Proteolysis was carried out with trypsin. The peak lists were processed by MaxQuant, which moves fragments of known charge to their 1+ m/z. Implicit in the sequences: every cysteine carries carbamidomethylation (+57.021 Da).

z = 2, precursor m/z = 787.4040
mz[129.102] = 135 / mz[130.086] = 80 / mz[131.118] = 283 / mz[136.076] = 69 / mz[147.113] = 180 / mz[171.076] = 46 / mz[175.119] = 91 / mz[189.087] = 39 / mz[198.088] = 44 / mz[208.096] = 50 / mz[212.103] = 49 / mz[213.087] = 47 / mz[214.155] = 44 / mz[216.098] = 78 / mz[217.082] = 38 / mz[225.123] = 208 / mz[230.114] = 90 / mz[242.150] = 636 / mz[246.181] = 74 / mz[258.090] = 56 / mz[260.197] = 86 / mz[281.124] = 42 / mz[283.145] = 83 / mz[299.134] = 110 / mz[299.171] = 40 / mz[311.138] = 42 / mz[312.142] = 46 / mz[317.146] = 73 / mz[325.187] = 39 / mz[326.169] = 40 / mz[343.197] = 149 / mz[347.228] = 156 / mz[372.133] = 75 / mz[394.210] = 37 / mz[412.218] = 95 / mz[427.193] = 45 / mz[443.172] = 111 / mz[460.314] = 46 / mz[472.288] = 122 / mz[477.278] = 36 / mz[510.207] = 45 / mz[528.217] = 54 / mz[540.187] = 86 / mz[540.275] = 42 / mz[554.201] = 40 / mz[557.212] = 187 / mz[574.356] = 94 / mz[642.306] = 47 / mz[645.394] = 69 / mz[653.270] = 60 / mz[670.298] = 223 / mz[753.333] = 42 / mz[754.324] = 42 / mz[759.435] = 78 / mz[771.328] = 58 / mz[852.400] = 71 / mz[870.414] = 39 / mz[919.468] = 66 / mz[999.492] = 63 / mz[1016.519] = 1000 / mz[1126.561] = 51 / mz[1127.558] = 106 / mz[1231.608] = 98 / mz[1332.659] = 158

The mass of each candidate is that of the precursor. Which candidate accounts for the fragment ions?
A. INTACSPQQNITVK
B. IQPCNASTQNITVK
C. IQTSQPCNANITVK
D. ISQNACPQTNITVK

Best fit: C
The b and y ions that match come to 5 for A, 7 for B, 13 for C and 5 for D.

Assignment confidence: very high
Fragment matches: 129.102: y1-H2O, 130.086: y1-NH3, 147.113: y1, 171.076: int(TS-H2O), 189.087: int(TS), 198.088: int(SQ-H2O), 212.103: int(QT-H2O), 214.155: a2, 216.098: int(SQ), 225.123: b2-NH3, 230.114: int(QT), 242.150: b2, 246.181: y2, 258.090: int(PC), 299.134: int(QTS-H2O), 299.171: int(ANI), 317.146: int(QTS), 325.187: b3-H2O, 326.169: b3-NH3, 343.197: b3, 347.228: y3, 372.133: int(PCN), 412.218: b4-H2O, 443.172: int(PCNA), 460.314: y4, 540.275: b5-H2O, 557.212: int(PCNAN), 574.356: y5, 645.394: y6, 670.298: int(PCNANI), 759.435: y7, 919.468: y8, 999.492: y9-NH3, 1016.519: y9, 1126.561: y10-H2O, 1127.558: y10-NH3, 1231.608: y11, 1332.659: y12